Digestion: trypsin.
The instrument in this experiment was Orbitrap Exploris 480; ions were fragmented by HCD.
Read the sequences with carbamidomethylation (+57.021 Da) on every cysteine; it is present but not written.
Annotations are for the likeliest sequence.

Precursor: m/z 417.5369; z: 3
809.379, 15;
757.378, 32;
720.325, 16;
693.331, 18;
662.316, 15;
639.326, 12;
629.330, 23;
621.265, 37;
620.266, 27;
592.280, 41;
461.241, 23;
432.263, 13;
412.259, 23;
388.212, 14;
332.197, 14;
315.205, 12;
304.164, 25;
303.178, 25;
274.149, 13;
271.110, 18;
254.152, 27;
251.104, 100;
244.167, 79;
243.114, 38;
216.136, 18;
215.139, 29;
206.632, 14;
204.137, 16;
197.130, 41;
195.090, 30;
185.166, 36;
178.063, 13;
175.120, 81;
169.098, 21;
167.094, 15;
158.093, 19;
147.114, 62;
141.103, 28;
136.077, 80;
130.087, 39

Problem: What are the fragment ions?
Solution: 147.114 = y_1 +K, 244.167 = y_2 +P, 315.205 = y_3 +A, 412.259 = y_4 +P, 206.632 = y_4(2+), 757.378 = y_7 +EES, 130.087 = y_1-NH3, 251.104 = a_2, 136.077 = immonium Y

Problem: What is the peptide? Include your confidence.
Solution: DYSKEESPAPK
How sure: near certain
Lower-ranked matches: n/a

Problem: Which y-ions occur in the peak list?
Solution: y1, y2, y3, y4 and y7.

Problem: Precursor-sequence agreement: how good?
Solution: Calculated m/z: 417.5348; error: +5.0 ppm.

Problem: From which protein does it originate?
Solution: Cytochrome c oxidase subunit NDUFA4 (101739922, A0A8R2M8Q6), residues 70 to 80.